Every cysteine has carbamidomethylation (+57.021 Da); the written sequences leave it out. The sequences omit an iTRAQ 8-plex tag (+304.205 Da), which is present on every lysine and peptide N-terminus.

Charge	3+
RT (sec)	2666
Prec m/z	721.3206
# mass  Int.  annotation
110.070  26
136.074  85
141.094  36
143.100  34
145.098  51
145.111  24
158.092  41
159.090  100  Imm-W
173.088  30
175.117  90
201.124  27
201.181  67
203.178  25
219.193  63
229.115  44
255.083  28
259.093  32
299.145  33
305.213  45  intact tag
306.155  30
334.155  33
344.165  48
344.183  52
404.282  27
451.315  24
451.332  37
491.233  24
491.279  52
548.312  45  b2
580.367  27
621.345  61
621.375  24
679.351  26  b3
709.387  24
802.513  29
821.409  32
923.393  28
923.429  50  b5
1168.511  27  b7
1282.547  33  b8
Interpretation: WGMEDMNNMLTAEGSAT [strong]
PTMs: only the fixed ones
Calculated monoisotopic mass: 2160.9433 Da
Precursor error: -1.5 ppm
Share of listed intensity explained: 20%
From protein: Tubulin gamma chain (Ahy_A03g014776, A0A445A3R0)
Location: 449-465
Taxon: Arachis hypogaea
Observed mass: 2160.940 Da
Order not shown by the fragments: W1-G2, E4-D5, M6-N7, M9-T17

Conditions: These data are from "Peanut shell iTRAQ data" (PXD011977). The sample is from Arachis hypogaea. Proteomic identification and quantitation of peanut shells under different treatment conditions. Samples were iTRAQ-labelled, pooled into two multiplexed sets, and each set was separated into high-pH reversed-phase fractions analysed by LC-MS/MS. Experimental condition: run type: fraction series; material: shell; extract: high-pH reversed-phase peptide fraction; itraq channels: mixed treatment conditions. The digest was prepared with trypsin. The mass spectrometer was TripleTOF 5600.